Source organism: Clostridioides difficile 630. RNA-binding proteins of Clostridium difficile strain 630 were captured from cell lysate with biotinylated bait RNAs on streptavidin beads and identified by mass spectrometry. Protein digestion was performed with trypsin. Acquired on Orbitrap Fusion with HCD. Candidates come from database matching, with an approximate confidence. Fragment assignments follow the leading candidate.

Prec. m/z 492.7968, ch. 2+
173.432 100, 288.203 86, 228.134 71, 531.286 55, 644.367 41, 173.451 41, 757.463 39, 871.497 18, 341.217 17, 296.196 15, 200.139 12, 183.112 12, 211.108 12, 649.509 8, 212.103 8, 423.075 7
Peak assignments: y2 +LR 288.20; y5 +GAD 531.29; y6 +I 644.37; y7 +L 757.46; y8 +N 871.50; b2 +IN 228.13; b3 +L 341.22; b2-NH3 211.11; a2 200.14
Peptide matches:
  INLIGADLR - firm
Modified residues: none
Elemental formula: C43H77N13O13
Taxon: Clostridioides difficile
Precursor neutral mass: 983.579 Da